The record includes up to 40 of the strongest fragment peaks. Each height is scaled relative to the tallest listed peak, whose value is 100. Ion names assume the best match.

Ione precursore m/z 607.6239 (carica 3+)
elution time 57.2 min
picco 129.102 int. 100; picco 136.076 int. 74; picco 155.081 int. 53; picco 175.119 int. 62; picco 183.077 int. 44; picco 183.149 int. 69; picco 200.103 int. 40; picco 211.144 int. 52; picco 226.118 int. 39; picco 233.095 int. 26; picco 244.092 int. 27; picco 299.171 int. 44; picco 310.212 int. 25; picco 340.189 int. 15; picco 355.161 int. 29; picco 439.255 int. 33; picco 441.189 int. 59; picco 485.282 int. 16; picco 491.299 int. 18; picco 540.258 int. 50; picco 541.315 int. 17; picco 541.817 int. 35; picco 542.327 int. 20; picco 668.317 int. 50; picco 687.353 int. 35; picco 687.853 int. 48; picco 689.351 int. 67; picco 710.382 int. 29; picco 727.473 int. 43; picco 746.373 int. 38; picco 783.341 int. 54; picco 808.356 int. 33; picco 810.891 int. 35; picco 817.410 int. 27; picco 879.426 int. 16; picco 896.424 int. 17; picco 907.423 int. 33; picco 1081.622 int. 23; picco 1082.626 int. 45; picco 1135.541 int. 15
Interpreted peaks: imm Y 136.076, y11^2 689.351, y1 175.119, y3 441.189, y6 783.341, y5 668.317, y4 540.258, b2-H2O 183.077, y12^2 746.373, y13^2 810.891, b7-H2O 808.356, b8-H2O 907.423, internal PREVLD 710.382, internal EN 244.092, y7 896.424, b10-H2O 1135.541
Sequence: EAENPREVLDQVCYR
Posterior probability: 99%
Mods: none
Backbone bonds with an ion: 9 of 14
Source protein: Splicing factor 3A subunit 1 (Sf3a1, Q8K4Z5)
Organism: Mus musculus
Stretches of unproven order: E1-A2, P5-V8, C13-Y14

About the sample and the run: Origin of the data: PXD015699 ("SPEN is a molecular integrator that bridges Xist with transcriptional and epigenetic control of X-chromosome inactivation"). The material is from Mus musculus. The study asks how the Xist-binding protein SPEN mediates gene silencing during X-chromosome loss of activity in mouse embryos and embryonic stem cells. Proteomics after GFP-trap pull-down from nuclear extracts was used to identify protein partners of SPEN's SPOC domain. Experimental condition: material: nuclear extract; extract: GFP-trap immunoprecipitate. The protein sample was treated with trypsin for digestion. Acquisition details: instrument Q Exactive HF-X, fragmentation HCD.